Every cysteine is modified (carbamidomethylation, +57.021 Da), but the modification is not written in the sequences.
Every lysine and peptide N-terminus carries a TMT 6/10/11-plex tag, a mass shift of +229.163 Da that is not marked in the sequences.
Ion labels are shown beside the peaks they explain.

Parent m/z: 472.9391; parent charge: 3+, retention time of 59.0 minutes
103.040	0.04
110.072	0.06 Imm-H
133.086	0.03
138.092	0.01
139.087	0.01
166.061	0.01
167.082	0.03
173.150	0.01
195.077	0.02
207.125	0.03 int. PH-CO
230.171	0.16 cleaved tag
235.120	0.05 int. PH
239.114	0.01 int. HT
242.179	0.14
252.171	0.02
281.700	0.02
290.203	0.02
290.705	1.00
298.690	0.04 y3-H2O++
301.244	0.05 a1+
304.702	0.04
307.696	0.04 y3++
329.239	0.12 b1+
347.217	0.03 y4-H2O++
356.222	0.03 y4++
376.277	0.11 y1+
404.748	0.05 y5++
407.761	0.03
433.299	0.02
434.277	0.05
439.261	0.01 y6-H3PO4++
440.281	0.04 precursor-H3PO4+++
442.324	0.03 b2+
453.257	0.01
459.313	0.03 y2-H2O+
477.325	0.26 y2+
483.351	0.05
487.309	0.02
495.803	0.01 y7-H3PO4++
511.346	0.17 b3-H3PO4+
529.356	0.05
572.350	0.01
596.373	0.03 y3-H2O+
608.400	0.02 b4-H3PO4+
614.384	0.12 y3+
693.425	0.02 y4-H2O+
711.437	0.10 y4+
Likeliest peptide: VLS[Phospho]PPHTK (prob. 99%)
Modifications: phosphorylation on S3
Monoisotopic mass: 1415.7943 Da
Intensity explained: 49%
Bonds covered: 7 of 7
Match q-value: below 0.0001
Organism: Mus musculus

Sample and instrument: This one is from Mus musculus. Sample details: method: TMT labelled, phosphopeptide enrichment, LC-MS/MS. The peptides result from digestion with trypsin. Precursors were fragmented using HCD.